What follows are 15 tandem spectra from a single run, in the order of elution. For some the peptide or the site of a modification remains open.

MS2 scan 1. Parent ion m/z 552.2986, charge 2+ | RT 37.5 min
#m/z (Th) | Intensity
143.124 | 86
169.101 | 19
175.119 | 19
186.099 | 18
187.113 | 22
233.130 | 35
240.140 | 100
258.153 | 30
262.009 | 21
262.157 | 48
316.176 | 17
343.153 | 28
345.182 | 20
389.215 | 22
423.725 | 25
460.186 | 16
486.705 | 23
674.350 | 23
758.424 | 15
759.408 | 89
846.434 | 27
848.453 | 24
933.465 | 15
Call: no peptide assigned

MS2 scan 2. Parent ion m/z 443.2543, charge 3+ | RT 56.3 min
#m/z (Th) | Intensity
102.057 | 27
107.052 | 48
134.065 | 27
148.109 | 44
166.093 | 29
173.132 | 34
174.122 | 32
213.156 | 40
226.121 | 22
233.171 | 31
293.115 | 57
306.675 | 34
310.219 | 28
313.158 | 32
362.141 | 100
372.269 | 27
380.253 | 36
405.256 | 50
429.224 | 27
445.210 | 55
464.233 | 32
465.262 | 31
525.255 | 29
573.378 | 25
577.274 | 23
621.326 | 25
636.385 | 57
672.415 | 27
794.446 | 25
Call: KLYESAYNLVK
Conf.: 75%
Fragment ions: 102.057 (E immonium), 405.256 (b3), 621.326 (b5), 636.385 (y5), 794.446 (y7)

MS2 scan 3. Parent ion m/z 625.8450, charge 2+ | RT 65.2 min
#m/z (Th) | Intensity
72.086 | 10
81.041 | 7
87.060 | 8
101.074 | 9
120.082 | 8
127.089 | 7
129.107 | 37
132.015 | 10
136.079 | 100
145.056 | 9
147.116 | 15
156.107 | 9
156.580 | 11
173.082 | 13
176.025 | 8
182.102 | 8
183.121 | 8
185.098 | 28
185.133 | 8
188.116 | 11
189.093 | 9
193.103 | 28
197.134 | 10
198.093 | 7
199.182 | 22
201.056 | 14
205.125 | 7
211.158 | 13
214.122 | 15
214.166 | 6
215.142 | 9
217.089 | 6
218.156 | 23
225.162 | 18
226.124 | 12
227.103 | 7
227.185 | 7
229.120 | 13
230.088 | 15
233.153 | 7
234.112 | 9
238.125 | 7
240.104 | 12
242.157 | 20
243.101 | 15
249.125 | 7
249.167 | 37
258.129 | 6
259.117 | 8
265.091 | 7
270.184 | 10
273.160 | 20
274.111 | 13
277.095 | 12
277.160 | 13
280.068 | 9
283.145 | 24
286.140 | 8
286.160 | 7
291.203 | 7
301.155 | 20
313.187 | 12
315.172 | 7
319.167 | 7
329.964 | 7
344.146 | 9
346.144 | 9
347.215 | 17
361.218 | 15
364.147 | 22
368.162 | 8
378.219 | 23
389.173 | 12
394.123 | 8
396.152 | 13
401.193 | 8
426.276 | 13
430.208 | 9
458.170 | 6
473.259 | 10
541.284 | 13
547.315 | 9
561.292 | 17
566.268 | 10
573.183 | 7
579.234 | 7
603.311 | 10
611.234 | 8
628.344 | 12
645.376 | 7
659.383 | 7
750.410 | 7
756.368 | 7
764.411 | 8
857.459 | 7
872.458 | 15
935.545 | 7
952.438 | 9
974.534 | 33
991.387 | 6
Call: YLTAQIIDDAK
Conf.: 90%
Modifications: none; Precursor error: +16.0 ppm
Fragment ions: 101.074 (Q immonium), 129.107 (y1-H2O), 136.079 (a1), 147.116 (y1), 218.156 (y2), 249.167 (a2), 277.160 (b2), 283.145 (TAQ-H2O internal), 301.155 (TAQ internal), 315.172 (y3-H2O), 344.146 (IDD internal), 426.276 (AQII internal), 430.208 (y4-H2O), 974.534 (y9)

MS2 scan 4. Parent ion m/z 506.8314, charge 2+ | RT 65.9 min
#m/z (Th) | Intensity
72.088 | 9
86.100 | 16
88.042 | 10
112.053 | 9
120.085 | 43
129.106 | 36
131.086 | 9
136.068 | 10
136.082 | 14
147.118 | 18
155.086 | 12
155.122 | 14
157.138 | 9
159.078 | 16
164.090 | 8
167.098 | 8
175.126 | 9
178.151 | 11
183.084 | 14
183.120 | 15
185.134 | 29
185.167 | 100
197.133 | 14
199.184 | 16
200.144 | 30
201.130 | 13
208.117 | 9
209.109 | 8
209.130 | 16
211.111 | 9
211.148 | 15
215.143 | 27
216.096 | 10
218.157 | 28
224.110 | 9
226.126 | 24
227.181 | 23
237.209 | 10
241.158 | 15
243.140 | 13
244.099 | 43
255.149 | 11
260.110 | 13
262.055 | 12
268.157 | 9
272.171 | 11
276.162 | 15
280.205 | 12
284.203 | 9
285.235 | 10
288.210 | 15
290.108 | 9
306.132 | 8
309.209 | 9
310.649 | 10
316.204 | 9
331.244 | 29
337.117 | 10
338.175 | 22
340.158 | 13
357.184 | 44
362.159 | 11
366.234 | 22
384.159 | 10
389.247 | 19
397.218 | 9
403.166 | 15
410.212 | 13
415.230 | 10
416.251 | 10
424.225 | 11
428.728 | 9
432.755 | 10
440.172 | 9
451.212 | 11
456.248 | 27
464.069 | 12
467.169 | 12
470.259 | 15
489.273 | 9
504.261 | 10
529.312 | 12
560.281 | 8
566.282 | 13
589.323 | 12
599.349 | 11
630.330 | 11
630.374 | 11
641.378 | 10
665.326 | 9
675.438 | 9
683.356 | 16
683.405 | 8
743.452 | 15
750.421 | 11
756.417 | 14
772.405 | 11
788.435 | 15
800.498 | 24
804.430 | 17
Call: LVNELILAK
Conf.: 90%
Modifications: none; Precursor error: +15.2 ppm
Fragment ions: 86.100 (a1), 129.106 (y1-H2O), 147.118 (y1), 185.167 (a2), 200.144 (y2-H2O), 201.130 (y2-NH3), 218.157 (y2), 309.209 (b3-H2O), 331.244 (y3), 800.498 (y7)

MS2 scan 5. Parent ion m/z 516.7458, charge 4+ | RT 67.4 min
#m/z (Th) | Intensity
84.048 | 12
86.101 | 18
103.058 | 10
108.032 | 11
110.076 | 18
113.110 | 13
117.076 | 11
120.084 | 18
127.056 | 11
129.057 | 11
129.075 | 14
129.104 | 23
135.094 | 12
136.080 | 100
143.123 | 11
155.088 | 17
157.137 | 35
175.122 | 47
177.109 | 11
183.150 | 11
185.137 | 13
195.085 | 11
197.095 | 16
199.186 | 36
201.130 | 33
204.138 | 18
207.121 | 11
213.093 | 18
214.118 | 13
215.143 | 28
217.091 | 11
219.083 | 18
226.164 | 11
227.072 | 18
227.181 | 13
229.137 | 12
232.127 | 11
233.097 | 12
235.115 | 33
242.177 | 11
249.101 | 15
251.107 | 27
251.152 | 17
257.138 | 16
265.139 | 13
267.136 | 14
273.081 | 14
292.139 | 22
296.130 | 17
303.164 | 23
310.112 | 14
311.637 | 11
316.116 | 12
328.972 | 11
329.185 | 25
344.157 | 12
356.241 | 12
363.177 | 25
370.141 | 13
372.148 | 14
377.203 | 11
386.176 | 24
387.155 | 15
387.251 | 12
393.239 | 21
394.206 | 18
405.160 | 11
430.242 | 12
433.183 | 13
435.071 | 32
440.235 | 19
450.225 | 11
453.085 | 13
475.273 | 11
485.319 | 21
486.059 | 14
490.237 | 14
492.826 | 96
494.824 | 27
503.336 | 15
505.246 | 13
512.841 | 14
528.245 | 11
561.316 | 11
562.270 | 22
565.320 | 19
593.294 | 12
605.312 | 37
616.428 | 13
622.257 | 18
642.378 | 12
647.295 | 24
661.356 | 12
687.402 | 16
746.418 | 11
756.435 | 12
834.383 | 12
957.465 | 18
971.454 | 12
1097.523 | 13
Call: YAGASGDFNPIHNDPDFAR
Conf.: 99%
Modifications: none; Precursor error: +19.7 ppm
Fragment ions: 86.101 (L/I immonium), 110.076 (H immonium), 120.084 (F immonium), 136.080 (a1), 175.122 (y1), 207.121 (a2), 217.091 (b2-H2O), 229.137 (y2-NH3), 235.115 (b2), 292.139 (b3), 303.164 (y5++), 363.177 (b4), 393.239 (y3), 450.225 (b5), 490.237 (y4-H2O), 605.312 (y5), 622.257 (b7), 834.383 (y7), 971.454 (y8)

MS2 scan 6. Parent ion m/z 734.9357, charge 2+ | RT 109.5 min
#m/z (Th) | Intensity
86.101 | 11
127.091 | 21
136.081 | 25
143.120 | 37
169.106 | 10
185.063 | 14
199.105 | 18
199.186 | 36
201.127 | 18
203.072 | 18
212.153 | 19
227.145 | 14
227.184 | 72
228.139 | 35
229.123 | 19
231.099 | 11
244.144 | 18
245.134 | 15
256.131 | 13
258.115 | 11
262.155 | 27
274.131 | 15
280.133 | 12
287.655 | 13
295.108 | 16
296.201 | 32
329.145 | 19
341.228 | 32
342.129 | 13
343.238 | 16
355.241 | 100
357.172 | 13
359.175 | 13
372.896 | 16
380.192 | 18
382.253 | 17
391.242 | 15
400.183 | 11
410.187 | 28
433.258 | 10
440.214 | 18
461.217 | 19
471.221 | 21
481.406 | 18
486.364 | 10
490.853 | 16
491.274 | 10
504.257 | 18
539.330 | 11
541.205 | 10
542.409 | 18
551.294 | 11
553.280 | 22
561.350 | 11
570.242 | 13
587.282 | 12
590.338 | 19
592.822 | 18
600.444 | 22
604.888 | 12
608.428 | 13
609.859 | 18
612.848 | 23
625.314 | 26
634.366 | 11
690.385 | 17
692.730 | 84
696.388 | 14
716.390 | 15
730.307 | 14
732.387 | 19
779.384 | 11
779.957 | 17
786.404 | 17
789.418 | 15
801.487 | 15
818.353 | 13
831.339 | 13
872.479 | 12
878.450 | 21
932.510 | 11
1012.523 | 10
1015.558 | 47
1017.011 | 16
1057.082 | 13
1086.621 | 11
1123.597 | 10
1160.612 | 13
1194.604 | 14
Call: LIQVPDELLGFPK
Conf.: 90%
Modifications: none; Precursor error: +15.7 ppm
Fragment ions: 199.186 (a2), 227.145 (y2-NH3), 355.241 (b3), 391.242 (y3), 561.350 (y5), 612.848 (y11-H2O++), 1015.558 (y9)

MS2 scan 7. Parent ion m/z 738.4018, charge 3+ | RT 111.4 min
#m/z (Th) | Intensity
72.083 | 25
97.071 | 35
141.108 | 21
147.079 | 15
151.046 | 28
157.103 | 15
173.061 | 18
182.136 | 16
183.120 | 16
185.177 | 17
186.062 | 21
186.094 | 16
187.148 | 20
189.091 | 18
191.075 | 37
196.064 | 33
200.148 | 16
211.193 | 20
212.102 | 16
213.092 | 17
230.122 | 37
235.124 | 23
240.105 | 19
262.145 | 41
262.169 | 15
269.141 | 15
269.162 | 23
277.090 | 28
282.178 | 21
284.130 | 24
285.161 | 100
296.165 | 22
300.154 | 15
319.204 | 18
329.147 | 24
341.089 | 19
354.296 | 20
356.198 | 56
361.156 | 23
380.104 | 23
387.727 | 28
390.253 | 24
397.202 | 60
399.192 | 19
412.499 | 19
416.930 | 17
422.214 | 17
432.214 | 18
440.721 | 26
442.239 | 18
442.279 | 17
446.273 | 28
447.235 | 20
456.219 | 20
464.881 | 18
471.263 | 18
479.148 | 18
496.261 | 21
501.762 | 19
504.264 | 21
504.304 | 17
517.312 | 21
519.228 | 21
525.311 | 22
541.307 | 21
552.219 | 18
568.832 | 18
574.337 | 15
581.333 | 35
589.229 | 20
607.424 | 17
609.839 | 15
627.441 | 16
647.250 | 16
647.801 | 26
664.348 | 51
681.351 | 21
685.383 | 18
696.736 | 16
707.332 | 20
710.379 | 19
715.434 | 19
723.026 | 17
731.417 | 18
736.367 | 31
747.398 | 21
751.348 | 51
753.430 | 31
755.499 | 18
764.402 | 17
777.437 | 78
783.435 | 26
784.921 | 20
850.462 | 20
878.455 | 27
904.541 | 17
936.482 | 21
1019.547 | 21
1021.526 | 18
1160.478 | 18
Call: GINAPATQIASGINQIM(+15.99)ASLAR
Conf.: 90%
Modifications: oxidation on M17; Precursor error: +9.1 ppm
Fragment ions: 285.161 (b3), 356.198 (b4), 446.273 (y4), 501.762 (y9-NH3++), 517.312 (y5), 664.348 (y6), 736.367 (b8-NH3), 777.437 (y7), 1019.547 (y9)

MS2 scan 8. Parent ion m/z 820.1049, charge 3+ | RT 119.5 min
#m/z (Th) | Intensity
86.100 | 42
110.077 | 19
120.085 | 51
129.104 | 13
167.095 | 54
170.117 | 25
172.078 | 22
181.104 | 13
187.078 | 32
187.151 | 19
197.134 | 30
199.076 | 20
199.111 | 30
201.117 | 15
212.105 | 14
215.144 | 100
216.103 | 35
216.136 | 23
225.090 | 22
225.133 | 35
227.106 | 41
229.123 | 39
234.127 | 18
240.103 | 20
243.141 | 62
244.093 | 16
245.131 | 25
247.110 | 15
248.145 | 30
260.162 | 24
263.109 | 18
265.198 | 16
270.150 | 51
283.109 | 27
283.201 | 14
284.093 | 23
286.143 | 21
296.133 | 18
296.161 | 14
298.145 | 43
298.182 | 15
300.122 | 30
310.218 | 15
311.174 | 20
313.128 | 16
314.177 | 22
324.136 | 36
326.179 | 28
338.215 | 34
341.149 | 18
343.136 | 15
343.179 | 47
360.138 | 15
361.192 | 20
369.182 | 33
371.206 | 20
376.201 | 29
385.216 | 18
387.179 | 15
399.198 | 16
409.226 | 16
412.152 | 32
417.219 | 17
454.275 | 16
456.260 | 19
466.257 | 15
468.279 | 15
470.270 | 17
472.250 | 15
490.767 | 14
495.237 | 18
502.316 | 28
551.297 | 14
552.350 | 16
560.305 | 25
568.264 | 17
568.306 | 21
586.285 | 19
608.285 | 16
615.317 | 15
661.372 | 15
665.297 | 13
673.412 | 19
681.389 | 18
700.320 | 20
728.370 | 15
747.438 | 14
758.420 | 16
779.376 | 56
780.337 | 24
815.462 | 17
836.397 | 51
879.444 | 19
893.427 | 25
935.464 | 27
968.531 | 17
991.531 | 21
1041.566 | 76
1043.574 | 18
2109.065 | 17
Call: EILETLPTAFSTNPEAAIEAVNK
Conf.: 90%
Modifications: none; Precursor error: +11.8 ppm
Fragment ions: 129.104 (y1-H2O), 215.144 (a2), 216.136 (y4++), 243.141 (b2), 338.215 (b3-H2O), 560.305 (y5), 568.306 (b5-H2O), 681.389 (b6-H2O), 815.462 (y8), 968.531 (b9), 1041.566 (y10)

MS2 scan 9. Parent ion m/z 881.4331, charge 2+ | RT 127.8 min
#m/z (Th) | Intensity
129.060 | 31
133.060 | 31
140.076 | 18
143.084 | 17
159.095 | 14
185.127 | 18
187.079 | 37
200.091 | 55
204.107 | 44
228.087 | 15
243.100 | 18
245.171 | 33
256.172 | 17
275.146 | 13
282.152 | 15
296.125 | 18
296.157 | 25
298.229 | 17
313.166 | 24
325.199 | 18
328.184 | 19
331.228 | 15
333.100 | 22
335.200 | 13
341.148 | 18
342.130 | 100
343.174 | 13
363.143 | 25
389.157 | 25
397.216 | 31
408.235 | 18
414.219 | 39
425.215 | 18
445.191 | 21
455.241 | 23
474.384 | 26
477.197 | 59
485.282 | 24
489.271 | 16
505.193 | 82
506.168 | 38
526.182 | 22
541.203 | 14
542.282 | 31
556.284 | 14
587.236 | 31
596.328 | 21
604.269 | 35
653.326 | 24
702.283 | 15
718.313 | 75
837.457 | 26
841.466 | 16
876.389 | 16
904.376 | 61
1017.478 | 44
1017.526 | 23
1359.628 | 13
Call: no peptide assigned

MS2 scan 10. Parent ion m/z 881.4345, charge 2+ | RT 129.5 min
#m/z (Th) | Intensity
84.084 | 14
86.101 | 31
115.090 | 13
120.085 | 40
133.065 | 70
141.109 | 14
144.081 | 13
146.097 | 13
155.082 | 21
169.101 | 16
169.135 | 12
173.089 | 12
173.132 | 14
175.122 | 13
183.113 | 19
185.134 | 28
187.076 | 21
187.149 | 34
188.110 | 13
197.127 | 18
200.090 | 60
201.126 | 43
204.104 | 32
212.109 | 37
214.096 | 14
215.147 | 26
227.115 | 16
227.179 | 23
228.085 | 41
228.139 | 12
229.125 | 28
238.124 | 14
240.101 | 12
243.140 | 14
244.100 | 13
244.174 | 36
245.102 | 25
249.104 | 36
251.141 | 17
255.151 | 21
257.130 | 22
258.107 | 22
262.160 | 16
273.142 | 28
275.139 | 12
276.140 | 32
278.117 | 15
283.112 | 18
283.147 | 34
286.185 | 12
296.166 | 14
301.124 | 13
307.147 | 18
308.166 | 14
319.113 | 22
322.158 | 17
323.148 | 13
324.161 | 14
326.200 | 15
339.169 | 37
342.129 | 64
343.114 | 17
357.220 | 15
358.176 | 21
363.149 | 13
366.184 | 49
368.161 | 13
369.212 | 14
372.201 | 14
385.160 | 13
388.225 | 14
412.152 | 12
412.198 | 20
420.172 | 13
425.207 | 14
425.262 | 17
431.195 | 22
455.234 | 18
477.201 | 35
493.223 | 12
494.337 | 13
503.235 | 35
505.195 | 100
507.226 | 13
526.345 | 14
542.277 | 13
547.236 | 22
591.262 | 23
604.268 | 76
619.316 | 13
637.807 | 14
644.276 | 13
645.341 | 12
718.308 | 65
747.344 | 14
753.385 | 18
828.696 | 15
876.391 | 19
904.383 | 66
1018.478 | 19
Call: no confident match

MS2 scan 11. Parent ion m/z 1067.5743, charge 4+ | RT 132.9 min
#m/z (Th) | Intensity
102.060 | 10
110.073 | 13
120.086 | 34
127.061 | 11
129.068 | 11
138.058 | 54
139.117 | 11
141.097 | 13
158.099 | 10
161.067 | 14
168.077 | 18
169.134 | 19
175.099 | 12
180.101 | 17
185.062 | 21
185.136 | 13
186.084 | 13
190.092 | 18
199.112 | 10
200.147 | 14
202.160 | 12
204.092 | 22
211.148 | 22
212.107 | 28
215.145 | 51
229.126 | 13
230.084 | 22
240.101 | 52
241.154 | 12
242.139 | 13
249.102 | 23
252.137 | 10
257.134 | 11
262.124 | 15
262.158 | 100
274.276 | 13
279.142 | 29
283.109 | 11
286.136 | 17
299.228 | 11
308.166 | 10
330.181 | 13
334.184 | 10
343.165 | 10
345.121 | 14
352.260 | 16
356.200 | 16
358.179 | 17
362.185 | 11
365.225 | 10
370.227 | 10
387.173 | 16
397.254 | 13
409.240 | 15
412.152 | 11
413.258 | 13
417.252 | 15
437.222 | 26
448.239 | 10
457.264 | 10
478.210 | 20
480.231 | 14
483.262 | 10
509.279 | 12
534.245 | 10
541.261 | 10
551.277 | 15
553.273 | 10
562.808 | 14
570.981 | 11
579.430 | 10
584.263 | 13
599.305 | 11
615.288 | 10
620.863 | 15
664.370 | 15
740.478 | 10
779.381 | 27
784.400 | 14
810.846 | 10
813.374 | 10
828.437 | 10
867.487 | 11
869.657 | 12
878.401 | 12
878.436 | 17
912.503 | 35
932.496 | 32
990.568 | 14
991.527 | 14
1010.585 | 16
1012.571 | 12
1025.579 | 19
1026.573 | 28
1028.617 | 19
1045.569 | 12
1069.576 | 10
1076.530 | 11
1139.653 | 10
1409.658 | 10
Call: unidentified

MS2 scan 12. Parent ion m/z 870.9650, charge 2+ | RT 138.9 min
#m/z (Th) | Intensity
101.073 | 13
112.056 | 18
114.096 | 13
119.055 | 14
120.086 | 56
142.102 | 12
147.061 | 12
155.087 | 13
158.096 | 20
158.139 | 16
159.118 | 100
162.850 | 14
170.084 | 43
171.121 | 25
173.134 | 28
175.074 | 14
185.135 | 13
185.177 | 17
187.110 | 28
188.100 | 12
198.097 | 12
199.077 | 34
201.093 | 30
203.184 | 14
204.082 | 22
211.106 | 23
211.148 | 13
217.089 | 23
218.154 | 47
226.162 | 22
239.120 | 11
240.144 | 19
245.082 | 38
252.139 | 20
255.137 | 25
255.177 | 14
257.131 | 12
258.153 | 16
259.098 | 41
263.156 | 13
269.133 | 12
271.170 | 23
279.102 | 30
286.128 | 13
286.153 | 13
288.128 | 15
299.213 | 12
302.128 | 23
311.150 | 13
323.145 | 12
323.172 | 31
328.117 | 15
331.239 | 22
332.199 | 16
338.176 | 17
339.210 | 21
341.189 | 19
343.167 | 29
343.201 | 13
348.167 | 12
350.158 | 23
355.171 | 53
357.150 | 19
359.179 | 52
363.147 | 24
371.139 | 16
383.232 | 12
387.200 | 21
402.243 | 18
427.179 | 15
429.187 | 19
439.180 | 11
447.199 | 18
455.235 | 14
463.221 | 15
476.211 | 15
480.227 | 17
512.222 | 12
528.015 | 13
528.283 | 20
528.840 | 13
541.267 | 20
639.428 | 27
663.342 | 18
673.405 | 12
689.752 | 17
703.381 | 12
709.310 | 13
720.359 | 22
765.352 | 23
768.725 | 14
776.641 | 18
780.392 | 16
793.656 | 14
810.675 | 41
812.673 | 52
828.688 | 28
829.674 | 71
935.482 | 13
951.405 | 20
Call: SVAESVFYDALEVIAK
Conf.: 90%
Modifications: none; Precursor error: +9.9 ppm
Fragment ions: 159.118 (a2), 187.110 (b2), 218.154 (y2), 240.144 (b3-H2O), 258.153 (b3), 331.239 (y3), 387.200 (b4), 720.359 (b7)

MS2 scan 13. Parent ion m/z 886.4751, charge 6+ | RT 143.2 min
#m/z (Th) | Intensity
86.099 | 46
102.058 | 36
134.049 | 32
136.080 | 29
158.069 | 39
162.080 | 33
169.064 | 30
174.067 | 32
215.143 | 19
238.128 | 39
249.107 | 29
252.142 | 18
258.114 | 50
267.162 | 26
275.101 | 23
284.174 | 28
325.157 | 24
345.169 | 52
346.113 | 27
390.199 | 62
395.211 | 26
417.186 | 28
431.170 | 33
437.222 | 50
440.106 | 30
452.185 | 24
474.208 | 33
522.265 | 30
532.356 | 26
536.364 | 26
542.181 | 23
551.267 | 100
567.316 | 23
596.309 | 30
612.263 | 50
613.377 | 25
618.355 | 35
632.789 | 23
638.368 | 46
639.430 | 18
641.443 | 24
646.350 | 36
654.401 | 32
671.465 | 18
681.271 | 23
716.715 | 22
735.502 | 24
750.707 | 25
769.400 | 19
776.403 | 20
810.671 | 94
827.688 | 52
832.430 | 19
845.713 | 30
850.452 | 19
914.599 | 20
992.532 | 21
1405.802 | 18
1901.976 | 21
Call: unidentified

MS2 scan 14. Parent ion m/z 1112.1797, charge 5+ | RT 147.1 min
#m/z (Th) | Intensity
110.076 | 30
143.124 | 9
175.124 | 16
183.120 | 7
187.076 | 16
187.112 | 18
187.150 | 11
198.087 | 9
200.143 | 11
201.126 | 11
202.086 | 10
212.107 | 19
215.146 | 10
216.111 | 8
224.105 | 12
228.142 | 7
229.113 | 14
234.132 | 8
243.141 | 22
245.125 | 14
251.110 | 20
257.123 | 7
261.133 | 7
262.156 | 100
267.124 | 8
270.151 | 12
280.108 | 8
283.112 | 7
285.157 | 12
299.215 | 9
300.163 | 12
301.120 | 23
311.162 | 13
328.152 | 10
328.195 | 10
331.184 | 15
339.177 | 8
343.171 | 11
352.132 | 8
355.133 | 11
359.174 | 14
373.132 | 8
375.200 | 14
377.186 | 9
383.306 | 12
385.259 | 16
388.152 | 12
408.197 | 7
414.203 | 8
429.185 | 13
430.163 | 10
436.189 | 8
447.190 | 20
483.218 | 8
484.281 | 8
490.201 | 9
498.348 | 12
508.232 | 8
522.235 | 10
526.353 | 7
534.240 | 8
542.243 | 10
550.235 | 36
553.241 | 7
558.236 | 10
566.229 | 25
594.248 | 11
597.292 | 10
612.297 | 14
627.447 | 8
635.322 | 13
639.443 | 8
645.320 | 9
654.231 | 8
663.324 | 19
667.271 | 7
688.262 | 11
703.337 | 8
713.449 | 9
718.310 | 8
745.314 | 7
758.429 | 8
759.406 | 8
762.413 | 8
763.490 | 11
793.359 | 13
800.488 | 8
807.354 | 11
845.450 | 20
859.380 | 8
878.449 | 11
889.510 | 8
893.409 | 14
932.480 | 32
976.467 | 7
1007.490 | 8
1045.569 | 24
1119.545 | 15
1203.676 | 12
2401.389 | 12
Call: no confident match

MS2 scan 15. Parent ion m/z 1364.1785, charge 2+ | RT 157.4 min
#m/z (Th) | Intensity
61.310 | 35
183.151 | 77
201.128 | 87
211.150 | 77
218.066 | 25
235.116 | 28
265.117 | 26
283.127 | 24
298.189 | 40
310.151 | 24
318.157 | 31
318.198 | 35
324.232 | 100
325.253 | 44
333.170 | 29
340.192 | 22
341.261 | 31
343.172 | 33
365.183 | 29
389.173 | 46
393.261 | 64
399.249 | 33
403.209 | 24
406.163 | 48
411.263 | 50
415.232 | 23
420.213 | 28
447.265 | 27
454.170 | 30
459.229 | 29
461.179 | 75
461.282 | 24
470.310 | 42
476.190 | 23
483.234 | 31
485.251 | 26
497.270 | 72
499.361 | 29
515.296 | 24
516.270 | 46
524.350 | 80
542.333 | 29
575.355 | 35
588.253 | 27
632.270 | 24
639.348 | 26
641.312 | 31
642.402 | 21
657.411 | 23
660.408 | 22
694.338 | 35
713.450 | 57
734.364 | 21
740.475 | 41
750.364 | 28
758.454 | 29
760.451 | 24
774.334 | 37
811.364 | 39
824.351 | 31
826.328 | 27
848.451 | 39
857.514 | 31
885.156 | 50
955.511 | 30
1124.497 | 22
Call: SLPILSFVMDVDDFTEAISELEEK
Conf.: 90%
Modifications: none; Precursor error: +6.5 ppm
Fragment ions: 201.128 (b2), 393.261 (b4-H2O), 411.263 (b4), 524.350 (b5), 734.364 (y6), 758.454 (b7), 857.514 (b8)

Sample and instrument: Protease for the digest: trypsin. Instrument | Q Exactive.